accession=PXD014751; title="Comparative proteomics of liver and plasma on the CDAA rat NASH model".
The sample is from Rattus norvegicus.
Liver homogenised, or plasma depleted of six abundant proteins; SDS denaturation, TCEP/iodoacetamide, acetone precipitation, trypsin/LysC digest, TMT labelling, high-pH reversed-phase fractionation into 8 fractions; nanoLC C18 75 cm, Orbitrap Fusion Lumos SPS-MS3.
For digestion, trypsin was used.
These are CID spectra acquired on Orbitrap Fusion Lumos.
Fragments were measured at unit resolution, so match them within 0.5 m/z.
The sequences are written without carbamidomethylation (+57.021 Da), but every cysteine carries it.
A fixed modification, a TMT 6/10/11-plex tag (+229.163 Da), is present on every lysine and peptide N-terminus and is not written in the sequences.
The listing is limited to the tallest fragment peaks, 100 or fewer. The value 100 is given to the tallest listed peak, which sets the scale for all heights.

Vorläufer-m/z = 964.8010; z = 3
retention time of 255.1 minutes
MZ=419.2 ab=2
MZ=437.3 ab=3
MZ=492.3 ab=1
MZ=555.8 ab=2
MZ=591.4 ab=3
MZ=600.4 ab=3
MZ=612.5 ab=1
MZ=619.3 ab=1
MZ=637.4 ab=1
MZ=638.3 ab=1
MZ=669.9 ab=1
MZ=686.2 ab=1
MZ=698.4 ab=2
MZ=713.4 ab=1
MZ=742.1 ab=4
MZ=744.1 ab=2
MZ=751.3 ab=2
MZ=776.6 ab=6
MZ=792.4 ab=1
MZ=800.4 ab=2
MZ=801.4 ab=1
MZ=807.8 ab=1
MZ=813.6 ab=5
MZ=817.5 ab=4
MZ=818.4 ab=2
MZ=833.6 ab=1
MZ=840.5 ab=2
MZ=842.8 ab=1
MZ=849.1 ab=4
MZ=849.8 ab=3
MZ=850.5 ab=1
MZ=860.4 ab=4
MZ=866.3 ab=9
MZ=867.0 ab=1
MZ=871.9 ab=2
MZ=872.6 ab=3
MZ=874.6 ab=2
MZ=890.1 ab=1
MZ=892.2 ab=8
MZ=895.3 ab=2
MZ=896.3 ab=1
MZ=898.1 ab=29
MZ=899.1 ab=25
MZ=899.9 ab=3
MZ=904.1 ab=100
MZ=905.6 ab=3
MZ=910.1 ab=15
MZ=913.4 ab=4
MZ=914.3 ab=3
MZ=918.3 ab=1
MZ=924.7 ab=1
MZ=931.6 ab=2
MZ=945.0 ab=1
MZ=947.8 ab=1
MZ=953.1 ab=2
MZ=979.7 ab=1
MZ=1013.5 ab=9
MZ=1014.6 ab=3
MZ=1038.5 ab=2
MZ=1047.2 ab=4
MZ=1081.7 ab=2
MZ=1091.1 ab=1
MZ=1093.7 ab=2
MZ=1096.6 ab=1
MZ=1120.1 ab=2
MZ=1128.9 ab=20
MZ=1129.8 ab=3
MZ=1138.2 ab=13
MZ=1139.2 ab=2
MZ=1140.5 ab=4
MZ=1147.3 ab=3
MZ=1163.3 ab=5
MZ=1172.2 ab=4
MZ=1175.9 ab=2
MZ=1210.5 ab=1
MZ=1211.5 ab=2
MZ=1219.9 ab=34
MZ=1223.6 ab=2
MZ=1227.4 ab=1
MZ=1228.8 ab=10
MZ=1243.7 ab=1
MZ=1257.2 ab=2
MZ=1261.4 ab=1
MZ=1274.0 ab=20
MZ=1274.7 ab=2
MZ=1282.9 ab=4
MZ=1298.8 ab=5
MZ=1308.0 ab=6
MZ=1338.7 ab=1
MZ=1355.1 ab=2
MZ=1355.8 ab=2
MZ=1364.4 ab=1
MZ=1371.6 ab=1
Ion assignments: 437.3 is y4 | 591.4 is b3 | 1013.5 is b6 | 1014.6 is b6 13C | 1128.9 is b18++ | 1172.2 is b19++ | 1219.9 is b20-H2O++ | 1223.6 is b8 | 1228.8 is b20++
Leading candidate: YVVCFDPLDGSSNIDCLASIGTIF
Confidence: probable
Modified residues: only the fixed ones
Elemental formula: C126[13C]4H199N28[15N]O41S2
Monoisotopic mass: 2891.3924 Da
Mass error: -3.9 ppm
Intensity explained: 19%
Bond coverage: 6 of 23
Termini: one end was not made by the enzyme